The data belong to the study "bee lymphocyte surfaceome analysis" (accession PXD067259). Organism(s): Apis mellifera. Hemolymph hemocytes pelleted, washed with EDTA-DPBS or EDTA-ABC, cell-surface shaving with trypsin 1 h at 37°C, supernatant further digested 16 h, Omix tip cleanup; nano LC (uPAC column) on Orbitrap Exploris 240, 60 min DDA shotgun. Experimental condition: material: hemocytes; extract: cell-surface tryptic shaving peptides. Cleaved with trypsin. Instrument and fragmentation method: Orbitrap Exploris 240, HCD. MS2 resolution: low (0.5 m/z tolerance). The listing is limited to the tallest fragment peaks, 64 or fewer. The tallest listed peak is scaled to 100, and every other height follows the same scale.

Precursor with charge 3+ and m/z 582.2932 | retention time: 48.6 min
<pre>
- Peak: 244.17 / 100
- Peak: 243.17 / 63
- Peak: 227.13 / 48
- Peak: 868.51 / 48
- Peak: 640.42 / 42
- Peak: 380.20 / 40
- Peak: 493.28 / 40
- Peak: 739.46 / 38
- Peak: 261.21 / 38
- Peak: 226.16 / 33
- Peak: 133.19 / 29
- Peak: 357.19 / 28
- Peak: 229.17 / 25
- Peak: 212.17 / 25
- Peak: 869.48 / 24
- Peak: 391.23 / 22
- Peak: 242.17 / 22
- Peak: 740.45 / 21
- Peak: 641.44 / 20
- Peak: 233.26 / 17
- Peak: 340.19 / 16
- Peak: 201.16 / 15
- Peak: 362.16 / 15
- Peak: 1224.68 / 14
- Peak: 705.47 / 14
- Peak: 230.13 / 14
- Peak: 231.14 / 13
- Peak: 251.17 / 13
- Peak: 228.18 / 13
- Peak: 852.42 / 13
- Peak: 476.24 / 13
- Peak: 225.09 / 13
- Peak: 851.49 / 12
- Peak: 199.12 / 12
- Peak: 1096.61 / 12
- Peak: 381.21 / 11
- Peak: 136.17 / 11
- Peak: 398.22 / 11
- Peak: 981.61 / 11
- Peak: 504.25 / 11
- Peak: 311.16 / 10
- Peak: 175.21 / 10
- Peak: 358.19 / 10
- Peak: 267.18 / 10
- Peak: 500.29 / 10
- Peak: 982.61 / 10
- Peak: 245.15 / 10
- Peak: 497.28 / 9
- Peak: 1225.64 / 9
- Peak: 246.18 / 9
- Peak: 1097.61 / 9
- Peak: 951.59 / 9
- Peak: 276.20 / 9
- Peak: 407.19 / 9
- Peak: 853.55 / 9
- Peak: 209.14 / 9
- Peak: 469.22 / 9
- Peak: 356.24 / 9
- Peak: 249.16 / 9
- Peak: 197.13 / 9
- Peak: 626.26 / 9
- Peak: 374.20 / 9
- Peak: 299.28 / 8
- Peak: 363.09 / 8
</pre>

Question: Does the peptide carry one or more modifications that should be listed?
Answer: No reportable modification.

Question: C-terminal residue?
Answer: Asparagine (N)

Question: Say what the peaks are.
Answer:
  133.19 y1
  261.21 y2
  374.20 y3
  243.17 b2
  380.20 b3
  493.28 b4
  640.42 b5
  739.46 b6
  868.51 b7
  981.61 b8
  1096.61 b9
  1224.68 b10
  244.17 y2-NH3
  356.24 y3-H2O
  225.09 b2-H2O
  226.16 b2-NH3
  381.21 b3 13C
  641.44 b5 13C
  740.45 b6 13C
  869.48 b7 13C
  1097.61 b9 13C
  1225.64 b10 13C

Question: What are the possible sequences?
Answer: {"NQHLFVELDQFIQN": 0.99}

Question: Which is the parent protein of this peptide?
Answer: Hexamerin 110 (Hex110, A0A7M6UMR7), residues 555 to 568.